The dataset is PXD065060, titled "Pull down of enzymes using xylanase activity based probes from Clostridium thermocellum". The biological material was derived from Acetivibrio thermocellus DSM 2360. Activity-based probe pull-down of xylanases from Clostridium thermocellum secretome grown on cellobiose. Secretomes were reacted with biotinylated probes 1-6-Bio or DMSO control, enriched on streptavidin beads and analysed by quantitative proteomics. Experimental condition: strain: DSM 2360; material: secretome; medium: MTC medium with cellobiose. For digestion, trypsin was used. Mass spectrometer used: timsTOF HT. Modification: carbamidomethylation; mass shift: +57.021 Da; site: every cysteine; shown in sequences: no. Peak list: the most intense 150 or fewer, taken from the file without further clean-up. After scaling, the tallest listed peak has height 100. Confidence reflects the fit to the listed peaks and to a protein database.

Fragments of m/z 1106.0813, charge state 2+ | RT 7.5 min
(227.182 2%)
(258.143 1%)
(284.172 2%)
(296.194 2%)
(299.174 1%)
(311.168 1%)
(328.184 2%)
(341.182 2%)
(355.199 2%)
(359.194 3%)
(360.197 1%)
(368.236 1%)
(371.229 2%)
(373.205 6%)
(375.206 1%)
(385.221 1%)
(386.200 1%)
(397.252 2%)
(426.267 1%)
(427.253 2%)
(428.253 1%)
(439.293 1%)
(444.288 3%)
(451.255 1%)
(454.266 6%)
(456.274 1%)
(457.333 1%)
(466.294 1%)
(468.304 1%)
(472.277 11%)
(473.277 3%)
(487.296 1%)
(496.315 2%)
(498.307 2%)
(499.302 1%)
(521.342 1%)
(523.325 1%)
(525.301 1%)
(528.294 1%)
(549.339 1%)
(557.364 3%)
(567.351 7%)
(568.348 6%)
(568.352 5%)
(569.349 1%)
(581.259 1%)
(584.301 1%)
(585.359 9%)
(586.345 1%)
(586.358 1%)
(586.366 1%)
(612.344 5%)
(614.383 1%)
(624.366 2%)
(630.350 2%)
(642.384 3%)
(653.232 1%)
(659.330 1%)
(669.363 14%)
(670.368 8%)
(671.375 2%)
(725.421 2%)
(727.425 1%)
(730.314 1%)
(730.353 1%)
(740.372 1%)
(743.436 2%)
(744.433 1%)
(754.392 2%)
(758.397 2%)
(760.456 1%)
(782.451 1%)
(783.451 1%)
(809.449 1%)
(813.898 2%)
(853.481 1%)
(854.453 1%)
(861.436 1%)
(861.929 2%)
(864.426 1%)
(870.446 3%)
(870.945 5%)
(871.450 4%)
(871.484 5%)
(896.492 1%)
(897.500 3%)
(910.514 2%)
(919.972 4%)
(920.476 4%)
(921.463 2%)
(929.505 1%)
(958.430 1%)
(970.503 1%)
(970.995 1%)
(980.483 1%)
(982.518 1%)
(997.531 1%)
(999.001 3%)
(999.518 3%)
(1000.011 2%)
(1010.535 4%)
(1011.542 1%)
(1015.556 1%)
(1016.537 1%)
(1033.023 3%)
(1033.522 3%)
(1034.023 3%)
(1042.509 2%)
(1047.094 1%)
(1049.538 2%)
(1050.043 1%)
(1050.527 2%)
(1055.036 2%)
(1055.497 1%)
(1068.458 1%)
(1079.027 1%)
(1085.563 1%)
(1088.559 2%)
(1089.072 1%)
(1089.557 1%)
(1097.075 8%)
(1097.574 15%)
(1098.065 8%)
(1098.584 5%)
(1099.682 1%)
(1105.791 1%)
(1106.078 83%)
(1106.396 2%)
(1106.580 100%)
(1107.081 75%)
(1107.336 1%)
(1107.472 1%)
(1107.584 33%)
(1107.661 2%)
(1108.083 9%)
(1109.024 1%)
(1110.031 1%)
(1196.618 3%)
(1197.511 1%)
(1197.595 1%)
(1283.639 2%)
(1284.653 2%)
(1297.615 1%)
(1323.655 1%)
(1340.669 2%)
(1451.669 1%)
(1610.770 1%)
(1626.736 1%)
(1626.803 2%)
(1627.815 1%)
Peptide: LTGTVIGTQGSWNNIGNTIHK
P(correct): 0.99
Alternative assignments: none close
Calculated monoisotopic mass: 2210.1444 Da
Mass error: +1.7 ppm
Intensity explained: 79%
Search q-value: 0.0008
Source protein: Carbohydrate binding family 6 (Cthe_2193, A3DHG6)
Taxon: Acetivibrio thermocellus
Observed mass: 2210.148 Da
Peak identities: 258.143 [internal-GTV] | 284.172 [y2] | 355.199 [b4-18] | 359.194 [internal-TGTV] | 360.197 [internal-TGTV 13C] | 371.229 [internal-GTVI] | 373.205 [b4] | 386.200 [internal-IGNT] | 397.252 [y3] | 454.266 [b5-18] | 472.277 [b5] | 473.277 [b5 13C] | 498.307 [y4] | 557.364 [a6] | 567.351 [b6-18] | 568.352 [b6-18 13C] | 585.359 [b6] | 586.358 [b6 13C] | 586.366 [b6 13C] | 612.344 [y5] | 614.383 [a7] | 624.366 [b7-18] | 642.384 [b7] | 669.363 [y6] | 670.368 [y6 13C] | 671.375 [y6 13C2] | 725.421 [b8-18] | 743.436 [b8] | 744.433 [b8 13C] | 782.451 [y7] | 783.451 [y7 13C] | 813.898 [y15(2+)] | 853.481 [b9-18] | 854.453 [b9-17] | 861.436 [y16-18(2+)] | 861.929 [y16-17(2+)] | 870.446 [y16(2+)] | 870.945 [y16(2+) 13C] | 871.450 [y16(2+) 13C2] | 871.484 [b9] | 896.492 [y8] | 910.514 [b10-18] | 919.972 [y17(2+)] | 920.476 [y17(2+) 13C] | 970.503 [y18(2+)] | 997.531 [b11-18] | 999.001 [y19(2+)] | 1010.535 [y9] | 1011.542 [y9 13C] | 1015.556 [b11] | 1033.023 [b20(2+)] | 1033.522 [b20(2+) 13C] | 1034.023 [b20(2+) 13C2] | 1049.538 [y20(2+)] | 1050.043 [y20(2+) 13C] | 1097.075 [precursor-18(2+)] | 1097.574 [precursor-17(2+)] | 1106.078 [precursor(2+)] | 1106.580 [precursor(2+) 13C] | 1107.081 [precursor(2+) 13C2] | 1107.584 [precursor(2+) 13C3] | 1196.618 [y10] | 1283.639 [y11] | 1284.653 [y11 13C] | 1323.655 [y12-17] | 1340.669 [y12] | 1626.803 [y15] | 1627.815 [y15 13C]